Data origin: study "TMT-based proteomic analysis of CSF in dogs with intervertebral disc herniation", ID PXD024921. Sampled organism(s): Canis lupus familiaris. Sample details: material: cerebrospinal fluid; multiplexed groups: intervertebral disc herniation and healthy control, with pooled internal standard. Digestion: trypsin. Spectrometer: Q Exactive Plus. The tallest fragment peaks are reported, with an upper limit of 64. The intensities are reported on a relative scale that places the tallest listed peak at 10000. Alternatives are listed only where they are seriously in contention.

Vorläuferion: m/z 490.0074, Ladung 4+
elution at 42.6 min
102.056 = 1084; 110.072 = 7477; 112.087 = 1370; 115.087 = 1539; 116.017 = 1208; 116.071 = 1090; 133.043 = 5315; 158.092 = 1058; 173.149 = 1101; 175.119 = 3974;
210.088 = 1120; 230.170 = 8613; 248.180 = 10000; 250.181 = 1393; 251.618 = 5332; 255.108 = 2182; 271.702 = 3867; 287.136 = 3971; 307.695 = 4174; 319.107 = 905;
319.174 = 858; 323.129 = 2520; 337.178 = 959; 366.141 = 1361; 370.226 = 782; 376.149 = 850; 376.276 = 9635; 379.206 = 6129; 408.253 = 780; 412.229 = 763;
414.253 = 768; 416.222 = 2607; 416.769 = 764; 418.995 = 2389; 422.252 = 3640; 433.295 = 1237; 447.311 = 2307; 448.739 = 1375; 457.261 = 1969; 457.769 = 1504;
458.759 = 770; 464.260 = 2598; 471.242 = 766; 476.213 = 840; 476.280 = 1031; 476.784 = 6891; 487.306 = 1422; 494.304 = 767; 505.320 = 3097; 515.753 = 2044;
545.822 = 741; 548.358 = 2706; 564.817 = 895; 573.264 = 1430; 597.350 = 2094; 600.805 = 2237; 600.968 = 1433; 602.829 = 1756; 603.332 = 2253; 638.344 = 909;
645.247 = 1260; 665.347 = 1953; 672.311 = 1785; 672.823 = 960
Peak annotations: y1 at 175.12, y3 at 319.17, y4 at 416.22, y7++ at 379.21, y10++ at 515.75, y11++ at 573.26, y13++ at 672.31, b2++ at 250.18, b3++ at 307.70, b6++ at 464.26, b9++ at 600.81, y1-NH3 at 158.09, b3-NH3 at 597.35, Imm-R-NH3 at 112.09, whole tag at 230.17
First choice: [TMT6plex]-LRDPTDASDANRPSGR
Posterior probability: 99%
Mods: a TMT 6/10/11-plex tag on the N-terminus | Formula: C76[13C]4H134N27[15N]O29 | Monoisotopic mass: 1955.9976 Da | Mass error: +1.5 ppm | Measured neutral mass: 1956.000 Da | Termini: one end was not made by the enzyme | Residues whose order the peaks leave open: L1-R2, P4-T5, A7-D9, A10-R12, S14-G15